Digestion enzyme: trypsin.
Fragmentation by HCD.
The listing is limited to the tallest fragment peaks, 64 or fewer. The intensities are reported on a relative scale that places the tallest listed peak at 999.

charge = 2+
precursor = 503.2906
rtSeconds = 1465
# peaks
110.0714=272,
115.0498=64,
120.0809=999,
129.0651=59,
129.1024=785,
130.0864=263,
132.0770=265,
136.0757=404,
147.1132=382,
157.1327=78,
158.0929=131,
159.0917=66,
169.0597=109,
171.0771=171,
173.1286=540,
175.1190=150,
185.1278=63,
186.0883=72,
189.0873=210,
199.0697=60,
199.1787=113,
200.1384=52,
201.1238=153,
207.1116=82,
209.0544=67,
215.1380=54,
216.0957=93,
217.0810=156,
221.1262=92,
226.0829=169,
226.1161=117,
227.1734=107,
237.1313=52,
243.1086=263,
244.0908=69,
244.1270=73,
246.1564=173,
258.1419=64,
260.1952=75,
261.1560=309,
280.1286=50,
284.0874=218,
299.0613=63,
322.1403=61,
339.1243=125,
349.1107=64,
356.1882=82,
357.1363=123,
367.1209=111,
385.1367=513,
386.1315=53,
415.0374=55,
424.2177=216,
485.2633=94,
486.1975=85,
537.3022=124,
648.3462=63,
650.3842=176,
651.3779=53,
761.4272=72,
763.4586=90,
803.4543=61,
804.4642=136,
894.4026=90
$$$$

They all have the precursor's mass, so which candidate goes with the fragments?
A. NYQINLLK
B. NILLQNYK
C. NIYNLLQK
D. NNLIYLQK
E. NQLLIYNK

Result: E, NQLLIYNK.

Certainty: 98%
Peak annotations:
147.1132	y1
261.1560	y2
424.2177	y3
537.3022	y4
650.3842	y5
763.4586	y6
243.1086	b2
356.1882	b3
129.1024	y1-H2O
130.0864	y1-NH3
244.1270	y2-NH3
226.0829	b2-NH3
136.0757	imm. Y